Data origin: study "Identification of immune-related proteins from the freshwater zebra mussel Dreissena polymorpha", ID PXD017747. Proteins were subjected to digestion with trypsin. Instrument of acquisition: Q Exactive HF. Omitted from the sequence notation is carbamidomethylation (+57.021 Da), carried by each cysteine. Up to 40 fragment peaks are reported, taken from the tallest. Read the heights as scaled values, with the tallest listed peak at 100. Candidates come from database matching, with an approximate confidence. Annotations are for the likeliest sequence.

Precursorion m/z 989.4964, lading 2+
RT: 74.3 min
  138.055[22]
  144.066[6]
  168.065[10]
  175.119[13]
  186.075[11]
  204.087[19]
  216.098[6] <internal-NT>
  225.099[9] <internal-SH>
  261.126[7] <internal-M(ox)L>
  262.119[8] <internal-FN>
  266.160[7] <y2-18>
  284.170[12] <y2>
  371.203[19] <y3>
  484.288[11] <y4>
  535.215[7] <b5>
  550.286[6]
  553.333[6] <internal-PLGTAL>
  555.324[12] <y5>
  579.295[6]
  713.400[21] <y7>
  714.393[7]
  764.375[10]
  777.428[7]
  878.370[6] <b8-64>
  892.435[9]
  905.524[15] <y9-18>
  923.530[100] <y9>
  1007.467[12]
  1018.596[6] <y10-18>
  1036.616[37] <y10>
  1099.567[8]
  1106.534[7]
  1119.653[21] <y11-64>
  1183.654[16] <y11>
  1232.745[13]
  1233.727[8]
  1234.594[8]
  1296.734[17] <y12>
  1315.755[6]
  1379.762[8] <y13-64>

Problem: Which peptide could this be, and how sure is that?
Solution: GDFNTM(ox)LM(ox)LPLGTALSHK 99%
Looks chimeric with: LDTGSGTLQVDQPFVMDR (2+), giving y1 175.119, y6 764.375, y7 892.435, y8 1007.467, y9 1106.534, y10 1234.594